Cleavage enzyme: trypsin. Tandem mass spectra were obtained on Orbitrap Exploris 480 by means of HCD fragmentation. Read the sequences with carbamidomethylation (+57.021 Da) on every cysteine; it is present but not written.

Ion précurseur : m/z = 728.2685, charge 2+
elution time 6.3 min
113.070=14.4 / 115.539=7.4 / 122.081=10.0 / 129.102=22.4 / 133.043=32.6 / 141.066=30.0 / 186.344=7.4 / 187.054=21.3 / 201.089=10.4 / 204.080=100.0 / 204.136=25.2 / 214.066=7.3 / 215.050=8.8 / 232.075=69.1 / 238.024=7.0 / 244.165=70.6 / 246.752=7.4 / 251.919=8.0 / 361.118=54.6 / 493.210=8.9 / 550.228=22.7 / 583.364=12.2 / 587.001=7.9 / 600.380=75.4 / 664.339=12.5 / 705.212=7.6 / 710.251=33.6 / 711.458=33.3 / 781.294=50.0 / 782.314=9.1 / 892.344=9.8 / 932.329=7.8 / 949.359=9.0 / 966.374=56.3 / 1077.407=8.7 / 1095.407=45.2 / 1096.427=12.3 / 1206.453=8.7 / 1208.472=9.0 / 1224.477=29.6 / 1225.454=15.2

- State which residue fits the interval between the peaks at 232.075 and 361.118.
  Spacing 129.043 -> glutamate (E), residue mass 129.043.

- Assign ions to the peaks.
  129.102  y1-H2O+
133.043  a1+
201.089  AE internal
204.080  a2+
204.136  y2+
214.066  b2-H2O+
232.075  b2+
361.118  b3+
493.210  y4+
550.228  y5+
710.251  y6+
781.294  y7+
892.344  y8-NH3+
949.359  y9-NH3+
966.374  y9+
1077.407  y10-H2O+
1095.407  y10+
1206.453  y11-H2O+
1224.477  y11+

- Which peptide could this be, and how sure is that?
  1) CAEEGQACGCEGK [firm]

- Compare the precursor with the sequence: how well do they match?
  0.0 ppm, based on a calculated m/z of 728.2685.

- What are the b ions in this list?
  b2 and b3.